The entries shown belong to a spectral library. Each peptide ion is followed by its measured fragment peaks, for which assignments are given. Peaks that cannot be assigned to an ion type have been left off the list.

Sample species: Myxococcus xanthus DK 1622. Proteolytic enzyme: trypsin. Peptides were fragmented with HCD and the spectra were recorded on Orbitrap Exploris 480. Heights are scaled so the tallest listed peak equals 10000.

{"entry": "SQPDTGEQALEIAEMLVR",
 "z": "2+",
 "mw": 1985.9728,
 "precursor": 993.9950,
 "msms": {"274.184": [487, "y2"],"314.135": [574, "int PDT"],"500.203": [668, "int PDTGE"],"518.310": [724, "y4"],"718.399": [900, "y6"],"831.479": [881, "y7"],"877.442": [1011, "y16-H2O²⁺"],"886.448": [10000, "y16²⁺"],"960.526": [1455, "y8"],"1073.605": [2085, "y9"],"1144.642": [2136, "y10"],"1251.599": [759, "b12-H2O"],"1272.704": [619, "y11"],"1401.749": [596, "y12"],"1458.760": [1708, "y13"],"1559.835": [759, "y14"],"1771.894": [2661, "y16"]}}
ID confidence: confident, 99%

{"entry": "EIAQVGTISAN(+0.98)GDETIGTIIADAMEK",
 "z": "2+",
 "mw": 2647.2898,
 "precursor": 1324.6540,
 "msms": {"296.161": [1030, "b3-H2O"],"313.188": [1268, "int IAQ"],"407.197": [849, "y3"],"424.219": [1722, "b4-H2O"],"442.230": [3853, "b4"],"478.235": [1320, "y4"],"513.304": [1113, "a5"],"523.290": [1550, "b5-H2O"],"524.281": [959, "b5-NH3"],"541.298": [3352, "b5"],"593.262": [1799, "y5"],"598.323": [878, "b6"],"664.298": [3899, "y6"],"681.354": [2932, "b7-H2O"],"699.367": [1606, "b7"],"777.385": [3608, "y7"],"794.441": [2969, "b8-H2O"],"812.456": [1843, "b8"],"890.474": [1337, "y8"],"1048.534": [5088, "y10"],"1161.616": [1359, "y11"],"1262.664": [1160, "y12"],"1391.730": [1036, "y13"],"1506.728": [1105, "y14"],"1563.751": [2766, "y15"],"1678.800": [4224, "y16"],"1749.846": [2385, "y17"],"1818.855": [903, "y18-H2O"],"1836.861": [10000, "y18"],"1949.923": [1479, "y19"],"2051.001": [999, "y20"],"2108.016": [5381, "y21"],"2207.096": [1174, "y22"],"2208.087": [1909, "y22 iso1"]}}
ID confidence: confident, 99%

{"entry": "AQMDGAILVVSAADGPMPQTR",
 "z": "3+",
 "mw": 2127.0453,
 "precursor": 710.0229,
 "msms": {"251.143": [1766, "y4²⁺"],"484.253": [998, "y4-NH3"],"501.281": [6748, "y4"],"687.313": [3018, "b7"],"729.371": [7054, "y6"],"786.392": [10000, "y7"],"800.395": [3855, "b8"],"899.464": [2112, "b9"],"901.419": [6115, "y8"],"972.458": [5556, "y9"],"1043.492": [1830, "y10"]}}
ID confidence: confident, 99%